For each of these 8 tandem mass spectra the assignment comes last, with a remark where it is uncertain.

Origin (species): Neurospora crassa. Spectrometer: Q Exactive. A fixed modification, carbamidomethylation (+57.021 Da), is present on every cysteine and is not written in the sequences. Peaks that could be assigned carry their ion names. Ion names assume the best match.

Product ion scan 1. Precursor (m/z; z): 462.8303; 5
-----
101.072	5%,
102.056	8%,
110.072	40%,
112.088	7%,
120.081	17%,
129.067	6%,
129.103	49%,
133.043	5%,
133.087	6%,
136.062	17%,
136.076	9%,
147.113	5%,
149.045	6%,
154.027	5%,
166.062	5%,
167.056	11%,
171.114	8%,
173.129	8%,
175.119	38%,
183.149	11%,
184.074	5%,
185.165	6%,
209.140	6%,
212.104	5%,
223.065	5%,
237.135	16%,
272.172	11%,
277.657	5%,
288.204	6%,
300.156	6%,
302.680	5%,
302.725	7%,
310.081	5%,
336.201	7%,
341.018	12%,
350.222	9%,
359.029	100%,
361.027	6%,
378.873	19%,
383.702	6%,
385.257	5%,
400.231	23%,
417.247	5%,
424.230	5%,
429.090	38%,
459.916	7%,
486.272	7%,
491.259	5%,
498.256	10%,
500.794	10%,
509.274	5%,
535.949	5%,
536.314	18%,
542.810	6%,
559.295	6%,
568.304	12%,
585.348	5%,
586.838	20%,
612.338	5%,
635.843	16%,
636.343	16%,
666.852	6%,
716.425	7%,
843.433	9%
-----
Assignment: unidentified
Observed mass: 2309.115 Da

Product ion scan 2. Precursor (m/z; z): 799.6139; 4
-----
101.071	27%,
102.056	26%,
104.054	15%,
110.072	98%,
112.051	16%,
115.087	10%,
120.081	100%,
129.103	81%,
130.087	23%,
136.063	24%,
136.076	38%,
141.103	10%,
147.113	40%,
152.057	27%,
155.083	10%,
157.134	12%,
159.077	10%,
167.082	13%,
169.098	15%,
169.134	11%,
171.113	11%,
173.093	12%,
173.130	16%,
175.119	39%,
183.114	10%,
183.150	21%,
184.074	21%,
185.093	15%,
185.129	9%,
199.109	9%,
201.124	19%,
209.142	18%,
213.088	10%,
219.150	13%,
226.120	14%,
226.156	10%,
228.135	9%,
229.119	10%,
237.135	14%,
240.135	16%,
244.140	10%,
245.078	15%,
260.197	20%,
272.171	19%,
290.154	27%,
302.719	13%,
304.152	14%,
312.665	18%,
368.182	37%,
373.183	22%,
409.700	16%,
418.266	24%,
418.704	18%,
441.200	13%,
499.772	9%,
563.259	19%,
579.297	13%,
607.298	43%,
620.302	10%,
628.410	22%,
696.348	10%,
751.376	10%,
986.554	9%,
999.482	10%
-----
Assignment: no confident match
Observed mass: 3194.426 Da

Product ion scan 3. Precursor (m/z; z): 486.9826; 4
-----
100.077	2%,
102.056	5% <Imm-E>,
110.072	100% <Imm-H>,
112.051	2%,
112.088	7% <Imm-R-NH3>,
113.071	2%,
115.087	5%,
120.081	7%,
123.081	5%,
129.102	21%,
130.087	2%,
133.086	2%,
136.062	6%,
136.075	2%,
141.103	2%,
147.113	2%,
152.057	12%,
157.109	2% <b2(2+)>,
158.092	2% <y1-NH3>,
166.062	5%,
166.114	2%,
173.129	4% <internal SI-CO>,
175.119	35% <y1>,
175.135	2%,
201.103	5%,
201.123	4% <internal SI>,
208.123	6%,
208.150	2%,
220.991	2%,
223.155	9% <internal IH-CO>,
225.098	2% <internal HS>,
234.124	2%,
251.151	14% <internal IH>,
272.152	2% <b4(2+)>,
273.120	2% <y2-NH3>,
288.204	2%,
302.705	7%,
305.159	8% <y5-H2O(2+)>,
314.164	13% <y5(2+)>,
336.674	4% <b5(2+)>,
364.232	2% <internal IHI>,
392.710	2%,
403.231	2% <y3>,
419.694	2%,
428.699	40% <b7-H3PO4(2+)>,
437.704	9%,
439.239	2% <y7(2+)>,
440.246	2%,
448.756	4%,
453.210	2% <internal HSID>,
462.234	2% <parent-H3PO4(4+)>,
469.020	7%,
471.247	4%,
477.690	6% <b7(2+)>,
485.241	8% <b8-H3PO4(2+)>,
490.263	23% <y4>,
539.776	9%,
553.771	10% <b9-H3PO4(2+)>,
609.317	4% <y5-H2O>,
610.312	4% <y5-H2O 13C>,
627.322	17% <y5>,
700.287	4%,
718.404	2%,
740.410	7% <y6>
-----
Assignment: RRTEES[Phospho]DIHIHSIDR as its M+1 isotope, 0.95
Mods: phosphorylation on S6
Chemical formula: C76H127N28O30P
Observed mass: 1943.901 Da (M+1 peak)
Residues the ladder does not order: T3-E4, S6-D7, I13-D14

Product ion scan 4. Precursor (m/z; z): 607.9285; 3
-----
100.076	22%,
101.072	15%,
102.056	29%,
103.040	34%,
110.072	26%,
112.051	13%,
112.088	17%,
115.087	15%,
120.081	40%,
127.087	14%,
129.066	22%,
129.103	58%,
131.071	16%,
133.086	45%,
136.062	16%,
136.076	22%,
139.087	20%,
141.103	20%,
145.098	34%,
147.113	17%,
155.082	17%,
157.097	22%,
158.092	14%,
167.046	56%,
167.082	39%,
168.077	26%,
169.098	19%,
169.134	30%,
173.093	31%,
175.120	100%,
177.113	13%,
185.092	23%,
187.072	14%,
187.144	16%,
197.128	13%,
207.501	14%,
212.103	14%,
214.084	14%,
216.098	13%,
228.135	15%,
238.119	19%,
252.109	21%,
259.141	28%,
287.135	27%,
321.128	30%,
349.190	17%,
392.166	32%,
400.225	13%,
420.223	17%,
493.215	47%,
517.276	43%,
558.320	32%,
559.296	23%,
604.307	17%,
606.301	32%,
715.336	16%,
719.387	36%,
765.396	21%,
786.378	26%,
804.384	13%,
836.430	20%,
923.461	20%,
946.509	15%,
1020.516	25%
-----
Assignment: no reliable match
Observed mass: 1820.764 Da

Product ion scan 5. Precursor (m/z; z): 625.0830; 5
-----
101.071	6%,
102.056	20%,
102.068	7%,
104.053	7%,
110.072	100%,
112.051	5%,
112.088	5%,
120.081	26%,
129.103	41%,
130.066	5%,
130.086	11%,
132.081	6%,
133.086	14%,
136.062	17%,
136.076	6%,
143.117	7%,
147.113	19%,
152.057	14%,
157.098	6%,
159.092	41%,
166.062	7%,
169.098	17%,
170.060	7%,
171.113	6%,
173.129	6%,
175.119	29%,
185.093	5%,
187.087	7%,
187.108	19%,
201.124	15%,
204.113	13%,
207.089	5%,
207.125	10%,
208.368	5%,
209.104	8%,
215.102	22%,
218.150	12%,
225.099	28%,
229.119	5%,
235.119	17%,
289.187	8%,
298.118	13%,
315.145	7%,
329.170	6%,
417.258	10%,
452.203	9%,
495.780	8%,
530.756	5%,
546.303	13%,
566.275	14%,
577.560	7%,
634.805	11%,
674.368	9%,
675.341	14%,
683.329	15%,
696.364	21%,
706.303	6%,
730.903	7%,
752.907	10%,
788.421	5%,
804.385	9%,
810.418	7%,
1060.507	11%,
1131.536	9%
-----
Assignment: no reliable match
Observed mass: 3120.379 Da

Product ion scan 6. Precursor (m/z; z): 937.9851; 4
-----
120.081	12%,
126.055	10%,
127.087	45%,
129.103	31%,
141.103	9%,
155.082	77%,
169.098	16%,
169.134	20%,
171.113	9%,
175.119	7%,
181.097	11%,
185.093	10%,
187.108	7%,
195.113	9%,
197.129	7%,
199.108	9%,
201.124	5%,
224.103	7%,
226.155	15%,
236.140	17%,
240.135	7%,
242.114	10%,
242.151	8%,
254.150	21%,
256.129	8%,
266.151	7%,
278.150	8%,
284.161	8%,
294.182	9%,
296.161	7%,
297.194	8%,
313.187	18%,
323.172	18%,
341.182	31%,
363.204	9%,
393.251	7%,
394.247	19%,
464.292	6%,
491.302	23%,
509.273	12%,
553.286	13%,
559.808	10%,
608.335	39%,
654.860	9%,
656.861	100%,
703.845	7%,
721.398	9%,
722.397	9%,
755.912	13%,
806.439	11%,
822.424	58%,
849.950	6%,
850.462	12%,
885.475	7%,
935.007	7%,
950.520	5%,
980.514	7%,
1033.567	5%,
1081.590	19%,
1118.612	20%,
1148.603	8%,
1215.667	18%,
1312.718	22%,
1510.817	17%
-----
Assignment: not identified
Observed mass: 3747.911 Da

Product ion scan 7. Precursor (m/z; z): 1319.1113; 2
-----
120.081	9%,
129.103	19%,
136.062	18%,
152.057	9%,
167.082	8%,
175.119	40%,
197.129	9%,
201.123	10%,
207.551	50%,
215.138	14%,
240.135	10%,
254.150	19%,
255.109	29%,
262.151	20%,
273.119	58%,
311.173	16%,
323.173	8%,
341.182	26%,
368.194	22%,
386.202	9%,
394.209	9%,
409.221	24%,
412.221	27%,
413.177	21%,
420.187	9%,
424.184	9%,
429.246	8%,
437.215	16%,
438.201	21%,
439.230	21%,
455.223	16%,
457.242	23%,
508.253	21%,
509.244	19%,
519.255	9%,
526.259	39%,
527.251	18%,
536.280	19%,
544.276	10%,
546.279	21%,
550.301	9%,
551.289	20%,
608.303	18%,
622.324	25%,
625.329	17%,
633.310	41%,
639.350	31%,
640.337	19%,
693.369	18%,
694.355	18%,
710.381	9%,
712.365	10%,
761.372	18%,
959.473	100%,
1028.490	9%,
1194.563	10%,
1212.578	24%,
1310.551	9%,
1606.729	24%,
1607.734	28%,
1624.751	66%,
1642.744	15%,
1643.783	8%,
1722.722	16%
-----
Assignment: unknown
Observed mass: 2636.208 Da

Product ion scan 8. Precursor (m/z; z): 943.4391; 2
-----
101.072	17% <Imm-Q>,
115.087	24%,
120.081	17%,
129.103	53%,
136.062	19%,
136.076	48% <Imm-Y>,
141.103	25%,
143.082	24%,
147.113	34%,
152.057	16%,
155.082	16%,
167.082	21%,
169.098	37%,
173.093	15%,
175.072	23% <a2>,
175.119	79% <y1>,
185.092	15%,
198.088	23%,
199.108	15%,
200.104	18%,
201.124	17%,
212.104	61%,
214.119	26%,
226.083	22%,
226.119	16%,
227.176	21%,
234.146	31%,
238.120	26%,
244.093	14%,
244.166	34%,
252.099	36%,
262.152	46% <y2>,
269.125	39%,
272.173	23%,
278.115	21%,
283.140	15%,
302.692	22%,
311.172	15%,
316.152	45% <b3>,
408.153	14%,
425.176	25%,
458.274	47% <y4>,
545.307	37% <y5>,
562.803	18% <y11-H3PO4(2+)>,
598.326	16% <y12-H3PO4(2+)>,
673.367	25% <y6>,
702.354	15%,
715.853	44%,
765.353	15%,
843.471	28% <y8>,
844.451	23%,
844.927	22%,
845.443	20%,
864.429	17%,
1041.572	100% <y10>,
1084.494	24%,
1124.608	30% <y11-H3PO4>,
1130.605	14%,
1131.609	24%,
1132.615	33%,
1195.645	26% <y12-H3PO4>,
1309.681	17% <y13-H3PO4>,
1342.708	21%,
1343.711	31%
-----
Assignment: SDIYNAT[Phospho]PTGLQSPVSR, 0.99
Mods: phosphorylation on T7
Chemical formula: C77H125N22O31P
Observed mass: 1884.864 Da
Residues the ladder does not order: S1-I3, Y4-T7, P8-T9, G10-L11, P14-V15